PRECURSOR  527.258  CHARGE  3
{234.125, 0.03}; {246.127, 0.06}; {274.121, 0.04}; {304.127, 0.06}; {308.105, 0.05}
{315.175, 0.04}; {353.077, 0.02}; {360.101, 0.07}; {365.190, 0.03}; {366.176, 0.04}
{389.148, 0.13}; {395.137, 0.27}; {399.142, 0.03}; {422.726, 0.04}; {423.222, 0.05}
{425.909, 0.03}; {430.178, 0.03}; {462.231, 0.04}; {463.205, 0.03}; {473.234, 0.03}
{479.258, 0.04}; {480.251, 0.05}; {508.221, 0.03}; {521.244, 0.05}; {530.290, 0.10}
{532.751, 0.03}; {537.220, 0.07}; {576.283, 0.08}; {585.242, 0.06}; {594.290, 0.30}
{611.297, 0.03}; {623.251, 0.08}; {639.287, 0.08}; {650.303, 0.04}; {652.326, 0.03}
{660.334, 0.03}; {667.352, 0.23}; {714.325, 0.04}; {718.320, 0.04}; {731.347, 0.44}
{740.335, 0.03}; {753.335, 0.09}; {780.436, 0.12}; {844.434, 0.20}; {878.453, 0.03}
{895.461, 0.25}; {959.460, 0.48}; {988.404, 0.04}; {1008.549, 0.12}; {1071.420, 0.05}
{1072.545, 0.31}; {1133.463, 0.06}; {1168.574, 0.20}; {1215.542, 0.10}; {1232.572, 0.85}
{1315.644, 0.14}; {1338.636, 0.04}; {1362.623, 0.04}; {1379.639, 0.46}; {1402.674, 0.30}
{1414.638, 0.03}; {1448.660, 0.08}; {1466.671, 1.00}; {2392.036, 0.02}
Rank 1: ISFC[Carbamidomethyl]LDIHNM[Oxidation]SVK
Probability: 99%
Next best: none close
Calculated monoisotopic mass: 1578.7534 Da
Intensity explained: 83%
Bond coverage: 9 of 12
Measured neutral mass: 1578.752 Da
Peaks accounted for:
* 1466.67 = y(12)
* 1232.57 = y(10)
* 959.46 = y(8)
* 1379.64 = y(11)
* 731.35 = y(6)
* 1072.55 = y(9)
* 1402.67 = y(12)-CH4SO
* 594.29 = y(5)
* 395.14 = internal-SFC[Carbamidomethyl]
* 895.46 = y(8)-CH4SO
* 667.35 = y(6)-CH4SO
* 1168.57 = y(10)-CH4SO
* 844.43 = y(7)
* 1315.64 = y(11)-CH4SO
* 389.15 = internal-C[Carbamidomethyl]LD
* 1008.55 = y(9)-CH4SO
* 780.44 = y(7)-CH4SO
* 1215.54 = y(10)-NH3
* 530.29 = y(5)-CH4SO
* 1448.66 = y(12)-H2O
* 576.28 = y(5)-H2O
* 246.13 = internal-C[Carbamidomethyl]L-CO
* 308.11 = internal-FC[Carbamidomethyl]
* 480.25 = y(4)
* 714.33 = y(6)-NH3
* 366.18 = y(6)^2
* 1362.62 = y(11)-NH3
* 479.26 = internal-LDIH
* 718.32 = b(6)-H2O
* 274.12 = internal-C[Carbamidomethyl]L
* 365.19 = internal-IHN
* 508.22 = b(4)
* 399.14 = internal-HNM[Oxidation]

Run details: Biological source: Mus musculus. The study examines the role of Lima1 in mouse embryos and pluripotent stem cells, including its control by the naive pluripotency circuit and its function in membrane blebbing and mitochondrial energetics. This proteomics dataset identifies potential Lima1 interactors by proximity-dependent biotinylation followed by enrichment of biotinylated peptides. Sample conditions: treatment: proximity-dependent biotinylation of Lima1 interactors; extract: anti-biotin antibody enrichment of biotinylated peptides. Enzymatic digestion was performed using trypsin. Spectra were acquired on timsTOF Pro. These are deconvoluted peaks, so an ion of higher charge, the precursor included, can appear at its 1+ m/z.